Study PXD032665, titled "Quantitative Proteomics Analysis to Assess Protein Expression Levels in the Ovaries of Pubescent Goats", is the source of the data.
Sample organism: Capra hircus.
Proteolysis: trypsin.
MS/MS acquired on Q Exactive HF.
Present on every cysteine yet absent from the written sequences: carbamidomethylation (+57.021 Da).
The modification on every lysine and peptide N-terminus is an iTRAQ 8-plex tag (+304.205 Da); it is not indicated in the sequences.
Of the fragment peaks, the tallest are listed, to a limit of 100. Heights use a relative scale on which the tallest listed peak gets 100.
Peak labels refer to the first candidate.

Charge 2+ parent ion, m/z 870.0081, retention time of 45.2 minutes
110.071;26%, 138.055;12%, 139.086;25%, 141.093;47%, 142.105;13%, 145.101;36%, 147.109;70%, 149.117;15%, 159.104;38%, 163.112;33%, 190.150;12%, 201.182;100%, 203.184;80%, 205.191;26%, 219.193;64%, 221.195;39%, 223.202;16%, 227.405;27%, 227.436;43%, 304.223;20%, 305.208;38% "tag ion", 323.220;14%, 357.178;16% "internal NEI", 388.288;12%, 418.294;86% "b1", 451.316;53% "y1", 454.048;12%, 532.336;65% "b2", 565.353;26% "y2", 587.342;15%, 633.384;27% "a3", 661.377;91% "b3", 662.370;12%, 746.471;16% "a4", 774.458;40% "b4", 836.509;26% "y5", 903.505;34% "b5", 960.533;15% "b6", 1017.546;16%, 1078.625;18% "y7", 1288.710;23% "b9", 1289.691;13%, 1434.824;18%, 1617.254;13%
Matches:
* LNEIEGTLNK (prob. 99%)
Elemental formula: C62[13C]14H131N19[15N]2O24
Calculated mass: 1738.0086 Da
Precursor mass error: -4.0 ppm
Intensity explained: 40%